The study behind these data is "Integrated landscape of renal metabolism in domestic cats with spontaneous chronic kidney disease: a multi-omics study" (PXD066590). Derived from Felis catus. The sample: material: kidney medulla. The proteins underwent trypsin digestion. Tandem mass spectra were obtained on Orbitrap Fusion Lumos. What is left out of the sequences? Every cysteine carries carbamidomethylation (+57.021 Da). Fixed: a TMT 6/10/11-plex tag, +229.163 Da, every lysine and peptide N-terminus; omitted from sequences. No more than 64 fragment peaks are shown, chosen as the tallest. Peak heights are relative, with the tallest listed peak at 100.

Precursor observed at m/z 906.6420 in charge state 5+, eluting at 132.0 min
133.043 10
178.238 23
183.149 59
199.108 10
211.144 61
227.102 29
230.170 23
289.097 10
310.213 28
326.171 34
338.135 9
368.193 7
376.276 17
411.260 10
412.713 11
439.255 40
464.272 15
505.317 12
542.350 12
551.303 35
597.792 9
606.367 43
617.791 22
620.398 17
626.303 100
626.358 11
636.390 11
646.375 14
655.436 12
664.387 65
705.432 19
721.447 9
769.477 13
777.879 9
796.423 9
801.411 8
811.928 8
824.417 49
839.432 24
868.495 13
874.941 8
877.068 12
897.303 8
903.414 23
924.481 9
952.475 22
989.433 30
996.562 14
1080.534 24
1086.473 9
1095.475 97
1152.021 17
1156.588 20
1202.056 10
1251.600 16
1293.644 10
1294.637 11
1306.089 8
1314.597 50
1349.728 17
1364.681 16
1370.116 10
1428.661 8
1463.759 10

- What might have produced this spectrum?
  YASICQQNGLVPIVEPEVLPDGDHDMEHCQYVTEK
Certainty: secure, 99%

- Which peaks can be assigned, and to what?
  133.043 immonium C(cam); 183.149 PI-28 internal; 199.108 EP-28 internal; 211.144 PI internal; 227.102 EP internal; 230.170 cleaved tag; 289.097 CQ internal; 310.213 LVP internal; 326.171 VEP internal; 376.276 y1; 439.255 PIVE internal; 464.272 b2; 505.317 y2; 551.303 b3; 606.367 y3; 636.390 a4; 646.375 b4-18; 664.387 b4; 705.432 y4; 796.423 a5; 824.417 b5; 868.495 y5; 903.414 y12^2; 924.481 a6; 952.475 b6; 989.433 y14^2; 996.562 y6; 1080.534 b7; 1086.473 y16-18^2; 1095.475 y16^2; 1152.021 y17^2; 1156.588 y7; 1251.600 b9; 1293.644 y8; 1294.637 y8 isotope; 1306.089 y20-17^2; 1314.597 y20^2; 1364.681 b10; 1370.116 y21-18^2; 1428.661 y22^2; 1463.759 b11

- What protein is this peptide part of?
  Fructose-bisphosphate aldolase (ALDOB, A0ABI7WN22), residues 202 to 236.

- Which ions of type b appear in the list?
  b2, b3, b4, b5, b6, b7, b9, b10 and b11.